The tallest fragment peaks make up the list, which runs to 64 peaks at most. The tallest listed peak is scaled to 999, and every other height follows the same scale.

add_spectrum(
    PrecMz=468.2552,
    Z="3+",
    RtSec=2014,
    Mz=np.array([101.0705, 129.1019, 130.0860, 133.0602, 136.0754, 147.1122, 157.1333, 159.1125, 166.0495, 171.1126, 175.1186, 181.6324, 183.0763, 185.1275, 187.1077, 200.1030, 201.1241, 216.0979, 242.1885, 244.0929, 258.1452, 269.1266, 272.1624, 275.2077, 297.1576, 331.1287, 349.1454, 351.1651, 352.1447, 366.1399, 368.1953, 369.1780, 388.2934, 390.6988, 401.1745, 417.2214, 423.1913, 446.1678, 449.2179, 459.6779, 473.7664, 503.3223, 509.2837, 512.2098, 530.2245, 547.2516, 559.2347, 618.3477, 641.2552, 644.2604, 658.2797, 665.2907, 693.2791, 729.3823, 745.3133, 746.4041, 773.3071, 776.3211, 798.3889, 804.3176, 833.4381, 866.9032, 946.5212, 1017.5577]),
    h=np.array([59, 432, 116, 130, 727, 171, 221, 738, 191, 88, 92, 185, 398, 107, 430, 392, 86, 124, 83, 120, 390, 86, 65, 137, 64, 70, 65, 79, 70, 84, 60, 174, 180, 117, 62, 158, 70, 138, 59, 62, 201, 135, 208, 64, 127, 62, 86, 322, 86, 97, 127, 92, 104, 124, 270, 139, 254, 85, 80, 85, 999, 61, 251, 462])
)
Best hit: AQSVALSQDDLKK (high)
Mass error: -1.8 ppm | Backbone bonds with an ion: 10 of 12 | Observed mass: 1401.744 Da | Order taken from the database: A1-Q2, S3-V4
What each peak is: 833.4381 = y7 | 159.1125 = int SV-28 | 1017.5577 = y9 | 129.1019 = y1-18 | 187.1077 = int SV | 183.0763 = b2-17 | 200.1030 = b2 | 258.1452 = int SVA | 618.3477 = y5 | 946.5212 = y8 | 157.1333 = int AL-28 | 509.2837 = y9(2+) | 473.7664 = y8(2+) | 388.2934 = y3 | 369.1780 = b4-17 | 147.1122 = y1 | 417.2214 = y7(2+) | 746.4041 = y6 | 275.2077 = y2 | 503.3223 = y4 | 729.3823 = y6-17 | 216.0979 = int QS | 244.0929 = int QD | 130.0860 = y1-17 | 185.1275 = int AL | 171.1126 = int VA | 269.1266 = b3-18 | 201.1241 = int LS | 242.1885 = int LK | 272.1624 = int ALS | 368.1953 = b4-18 | 101.0705 = immonium Q

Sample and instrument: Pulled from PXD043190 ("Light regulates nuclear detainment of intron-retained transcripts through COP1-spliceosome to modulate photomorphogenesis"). The analysed material came from Arabidopsis thaliana. Sample details: genotype: DCS2 overexpression (YFP tag); treatment: immunoprecipitation bait DCS2 (YFP tag). Proteins were subjected to digestion with trypsin. Data were collected with HCD fragmentation on Orbitrap Fusion.